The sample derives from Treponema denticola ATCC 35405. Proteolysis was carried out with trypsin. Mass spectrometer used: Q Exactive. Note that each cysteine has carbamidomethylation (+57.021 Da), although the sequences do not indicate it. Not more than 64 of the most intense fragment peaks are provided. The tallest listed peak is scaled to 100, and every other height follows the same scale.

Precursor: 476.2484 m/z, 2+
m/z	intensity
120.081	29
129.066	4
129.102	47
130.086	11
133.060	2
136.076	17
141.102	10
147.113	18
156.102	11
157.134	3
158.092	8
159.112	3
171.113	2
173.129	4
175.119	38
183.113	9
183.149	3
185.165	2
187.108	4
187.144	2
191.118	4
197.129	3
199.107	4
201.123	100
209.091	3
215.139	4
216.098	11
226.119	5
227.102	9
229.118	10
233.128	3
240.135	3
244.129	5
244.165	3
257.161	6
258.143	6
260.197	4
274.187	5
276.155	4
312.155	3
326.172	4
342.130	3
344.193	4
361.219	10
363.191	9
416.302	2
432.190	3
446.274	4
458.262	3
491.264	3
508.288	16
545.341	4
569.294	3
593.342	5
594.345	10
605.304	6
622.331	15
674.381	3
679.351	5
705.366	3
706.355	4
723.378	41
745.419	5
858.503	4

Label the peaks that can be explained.
y1 +R at 175.119 | y2 +V at 274.187 | y3 +S at 361.219 | y4 +F at 508.288 | y5 +N at 622.331 | y6 +T at 723.378 | b2 +DI at 229.118 | y1-NH3 at 158.092 | y2-NH3 at 257.161 | y3-NH3 at 344.193 | y4-NH3 at 491.264 | y5-NH3 at 605.304 | y6-H2O at 705.366 | y6-NH3 at 706.355 | b3-H2O at 312.155 | a2 at 201.123 | int. SV-CO at 159.112 | int. SV at 187.108 | int. IT-CO at 187.144 | int. IT-H2O at 197.129 | int. IT at 215.139 | int. TN at 216.098 | imm. F at 120.081

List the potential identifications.
DITNFSVR
Certainty: very strong, 99%

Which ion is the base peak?
The ion at m/z 201.123 is a2, corresponding to the first 2 residues (DI), charge 1+, minus CO.

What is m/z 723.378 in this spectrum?
m/z 723.378 is identified as y6, representing the last 6 residues (TNFSVR), charge 1+.

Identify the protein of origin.
ABC transporter, ATP-binding protein (TDE_1949, Q73LB6), residues 321 to 328.

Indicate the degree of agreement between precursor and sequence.
The theoretical m/z is 476.2483, which gives an error of +0.1 ppm.